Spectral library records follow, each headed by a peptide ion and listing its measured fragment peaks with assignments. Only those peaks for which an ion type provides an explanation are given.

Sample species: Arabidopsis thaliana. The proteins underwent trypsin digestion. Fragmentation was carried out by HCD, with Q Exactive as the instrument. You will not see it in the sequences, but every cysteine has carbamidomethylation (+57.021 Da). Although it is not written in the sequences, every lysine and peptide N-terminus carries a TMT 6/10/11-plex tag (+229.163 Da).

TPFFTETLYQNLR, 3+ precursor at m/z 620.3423
[120.082, 100] = imm F
[136.077, 41] = imm Y
[158.095, 7] = y1-NH3+
[175.121, 26] = y1+
[187.147, 11] = int(TL-CO)
[215.142, 4] = int(TL)
[230.173, 26] = cleaved tag
[243.114, 4] = int(QN)
[245.133, 5] = int(PF)
[271.181, 4] = y2-NH3+
[288.206, 6] = y2+
[292.134, 9] = int(YQ)
[303.228, 9] = a1+
[331.223, 43] = b1+
[385.228, 7] = y3-NH3+
[402.252, 10] = y3+
[509.774, 6] = y8-H2O++
[530.312, 22] = y4+
[547.353, 19] = a3+
[575.348, 58] = b3+
[693.376, 48] = y5+
[722.416, 24] = b4+
[805.462, 9] = b5-H2O+
[806.463, 25] = y6+
[823.470, 9] = b5+
[907.521, 15] = y7+
[908.515, 15] = y7+ M+1
[909.503, 6] = y7+ M+2
[952.512, 6] = b6+
[1036.552, 13] = y8+
Confidence: near certain, 99%